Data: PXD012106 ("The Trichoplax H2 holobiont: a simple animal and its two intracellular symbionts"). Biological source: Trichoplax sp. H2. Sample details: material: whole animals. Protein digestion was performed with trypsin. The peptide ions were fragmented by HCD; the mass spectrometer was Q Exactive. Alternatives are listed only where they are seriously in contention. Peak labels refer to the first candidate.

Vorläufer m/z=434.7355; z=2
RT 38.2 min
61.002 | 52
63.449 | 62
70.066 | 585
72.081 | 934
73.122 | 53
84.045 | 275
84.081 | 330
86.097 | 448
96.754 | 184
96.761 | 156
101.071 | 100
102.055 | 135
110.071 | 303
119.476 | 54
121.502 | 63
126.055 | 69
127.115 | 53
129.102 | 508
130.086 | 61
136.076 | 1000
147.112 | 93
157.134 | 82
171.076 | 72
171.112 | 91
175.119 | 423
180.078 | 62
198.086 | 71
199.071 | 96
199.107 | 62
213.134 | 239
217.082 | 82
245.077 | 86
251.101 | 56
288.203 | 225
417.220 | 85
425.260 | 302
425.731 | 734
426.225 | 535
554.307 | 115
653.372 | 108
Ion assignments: y(1) = 175.119, y(2) = 288.203, y(3) = 425.260, y(4) = 554.307, y(5) = 653.372, b(2)-H2O = 198.086, b(2)-NH3 = 199.071, a(1) = 101.071, precursor-H2O++ = 425.731, precursor-NH3++ = 426.225, immonium V = 72.081, immonium E-H2O = 84.045, immonium L/I = 86.097, immonium E = 102.055, immonium H = 110.071
Suggested sequence: QSVEHLR - 0.98
PTMs: none; Molecular formula: C36H61N13O12; Intensity explained: 53%; Bond coverage: 5 of 6; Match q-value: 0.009; From protein: MI domain-containing protein (TRIADDRAFT_64126, B3S3I2); Measured neutral mass: 867.456 Da; Residues the ladder does not order: Q1-S2